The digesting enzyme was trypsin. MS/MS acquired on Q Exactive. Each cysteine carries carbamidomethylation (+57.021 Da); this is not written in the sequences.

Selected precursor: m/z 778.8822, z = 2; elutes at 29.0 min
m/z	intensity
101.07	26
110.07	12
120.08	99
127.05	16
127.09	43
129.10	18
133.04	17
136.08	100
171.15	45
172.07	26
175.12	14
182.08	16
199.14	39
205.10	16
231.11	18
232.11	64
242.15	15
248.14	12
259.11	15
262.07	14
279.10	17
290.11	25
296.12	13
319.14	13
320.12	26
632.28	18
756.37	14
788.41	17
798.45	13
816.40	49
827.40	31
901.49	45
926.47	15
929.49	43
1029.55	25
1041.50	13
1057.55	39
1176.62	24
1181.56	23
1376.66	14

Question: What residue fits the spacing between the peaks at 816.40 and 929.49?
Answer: The residue matching the gap of 113.09 is leucine or isoleucine (L/I), residue mass 113.08.

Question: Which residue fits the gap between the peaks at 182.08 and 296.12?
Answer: That is a gap of 114.04, so it matches asparagine (N) (residue mass 114.04).

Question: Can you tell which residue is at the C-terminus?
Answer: Tyrosine, written Y.

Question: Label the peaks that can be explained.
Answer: 182.08 (y1 +Y); 296.12 (y2 +N); 632.28 (b5); 816.40 (b7 +LA); 929.49 (b8 +I); 1057.55 (b9 +Q); 279.10 (y2-NH3); 133.04 (a1); 232.11 (a2); 788.41 (a7); 901.49 (a8); 1029.55 (a9); 172.07 (GN internal); 205.10 (FG internal); 242.15 (IQ internal); 319.14 (FGN internal); 101.07 (immonium Q); 120.08 (immonium F); 136.08 (immonium Y)

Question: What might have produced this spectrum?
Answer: CVTDRLAIQFGNY
Certainty: very strong, 99%
Also possible: none

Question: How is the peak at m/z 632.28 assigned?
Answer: Assignment for m/z 632.28: b5, i.e. the first 5 residues (CVTDR), charge 1+.